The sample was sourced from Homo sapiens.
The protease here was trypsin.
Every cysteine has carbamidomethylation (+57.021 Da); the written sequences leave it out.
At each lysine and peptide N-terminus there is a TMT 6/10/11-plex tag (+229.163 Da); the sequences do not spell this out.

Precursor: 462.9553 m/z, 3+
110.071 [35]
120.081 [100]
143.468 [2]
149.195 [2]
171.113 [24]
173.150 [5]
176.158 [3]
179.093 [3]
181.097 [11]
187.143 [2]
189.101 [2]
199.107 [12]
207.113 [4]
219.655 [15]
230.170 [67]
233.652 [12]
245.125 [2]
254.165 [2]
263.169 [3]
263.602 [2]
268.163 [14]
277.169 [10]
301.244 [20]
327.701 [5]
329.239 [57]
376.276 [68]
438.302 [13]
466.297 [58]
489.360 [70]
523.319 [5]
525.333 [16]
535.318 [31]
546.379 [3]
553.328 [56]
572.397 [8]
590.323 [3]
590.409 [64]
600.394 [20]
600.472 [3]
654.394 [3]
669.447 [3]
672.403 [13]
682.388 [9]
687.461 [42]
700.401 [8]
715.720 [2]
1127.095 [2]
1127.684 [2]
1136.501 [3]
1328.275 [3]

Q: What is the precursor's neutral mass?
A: 1385.844 Da = 3 × (m/z − 1.00728).

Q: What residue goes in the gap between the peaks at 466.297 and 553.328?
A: Difference 87.031, in line with serine (S) (residue mass 87.032).

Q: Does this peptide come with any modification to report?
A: None to report.

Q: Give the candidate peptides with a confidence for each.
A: VHSFPTLK, almost certain

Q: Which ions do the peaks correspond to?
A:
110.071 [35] H immonium
120.081 [100] F immonium
143.468 [2] ?
149.195 [2] ?
171.113 [24] internal PT-CO
173.150 [5] ?
176.158 [3] ?
179.093 [3] ?
181.097 [11] internal PT-H2O
187.143 [2] ?
189.101 [2] ?
199.107 [12] internal PT
207.113 [4] ?
219.655 [15] ?
230.170 [67] intact tag
233.652 [12] b2++
245.125 [2] ?
254.165 [2] ?
263.169 [3] ?
263.602 [2] ?
268.163 [14] b3-H2O++
277.169 [10] b3++
301.244 [20] a1
327.701 [5] ?
329.239 [57] b1
376.276 [68] y1
438.302 [13] a2
466.297 [58] b2
489.360 [70] y2
523.319 [5] ?
525.333 [16] a3
535.318 [31] b3-H2O
546.379 [3] ?
553.328 [56] b3
572.397 [8] y3-H2O
590.323 [3] ?
590.409 [64] y3
600.394 [20] ?
600.472 [3] ?
654.394 [3] ?
669.447 [3] y4-H2O
672.403 [13] a4
682.388 [9] b4-H2O
687.461 [42] y4
700.401 [8] b4
715.720 [2] ?
1127.095 [2] ?
1127.684 [2] ?
1136.501 [3] ?
1328.275 [3] ?

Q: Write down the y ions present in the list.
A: y1, y2, y3 and y4.

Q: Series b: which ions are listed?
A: b1, b2, b3 and b4.

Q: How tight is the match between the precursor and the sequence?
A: The computed m/z is 462.9552; the error is therefore +0.3 ppm.

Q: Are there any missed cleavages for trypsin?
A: No, none.